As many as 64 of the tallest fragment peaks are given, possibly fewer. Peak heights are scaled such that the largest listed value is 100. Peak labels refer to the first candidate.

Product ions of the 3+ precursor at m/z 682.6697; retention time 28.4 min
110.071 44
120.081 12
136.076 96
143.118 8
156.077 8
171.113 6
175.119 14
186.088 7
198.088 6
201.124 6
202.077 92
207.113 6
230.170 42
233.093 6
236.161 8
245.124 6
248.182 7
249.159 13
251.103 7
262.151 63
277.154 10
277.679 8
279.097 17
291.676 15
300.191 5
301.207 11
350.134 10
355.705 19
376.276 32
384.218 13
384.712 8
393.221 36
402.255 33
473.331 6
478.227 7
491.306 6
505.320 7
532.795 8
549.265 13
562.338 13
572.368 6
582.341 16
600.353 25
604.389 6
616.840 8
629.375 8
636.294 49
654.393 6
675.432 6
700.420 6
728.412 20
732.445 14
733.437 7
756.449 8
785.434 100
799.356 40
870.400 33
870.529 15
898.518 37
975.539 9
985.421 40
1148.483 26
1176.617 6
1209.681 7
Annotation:
m/z 136.076: Y immonium
m/z 143.118: GL-CO internal
m/z 171.113: GL internal
m/z 175.119: y1
m/z 186.088: QG internal
m/z 230.170: intact tag
m/z 233.093: YS-H2O internal
m/z 245.124: y2-NH3
m/z 249.159: LY-CO internal
m/z 251.103: YS internal
m/z 262.151: y2
m/z 277.154: LY internal
m/z 279.097: YD internal
m/z 301.207: b1
m/z 350.134: YDA internal
m/z 402.255: b2
m/z 478.227: y4
m/z 549.265: y5
m/z 582.341: b4-H2O
m/z 600.353: b4
m/z 636.294: y6
m/z 700.420: a5
m/z 728.412: b5
m/z 785.434: b6
m/z 799.356: y7
m/z 870.400: y8
m/z 870.529: a7
m/z 898.518: b7
m/z 985.421: y9
m/z 1148.483: y10
m/z 1176.617: b9
Proposed peptide: [TMT6plex]-ATPTQGLYDAYSATDSR, firm
Chemical formula: C85[13C]4H137N22[15N]O32 | Calculated monoisotopic mass: 2044.9905 Da | Mass error: -1.6 ppm | Cleavages seen: 14 of 16 | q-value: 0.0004 | Precursor neutral mass: 2044.987 Da | Specificity: one end was not made by the enzyme | Order not fixed by the main ion series: P3-T4, T14-D15

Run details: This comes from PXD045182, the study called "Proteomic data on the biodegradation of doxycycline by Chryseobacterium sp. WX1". The sample under study is from Chryseobacterium sp. P567. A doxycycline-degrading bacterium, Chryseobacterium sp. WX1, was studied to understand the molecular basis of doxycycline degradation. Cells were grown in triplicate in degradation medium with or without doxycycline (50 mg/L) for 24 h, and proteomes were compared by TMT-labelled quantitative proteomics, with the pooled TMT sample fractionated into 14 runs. Recorded for this sample: strain: WX1; material: cells; time: 24 h; medium: doxycycline degradation medium. Digest: trypsin. The instrument was Orbitrap Exploris 480, and the fragmentation method was HCD.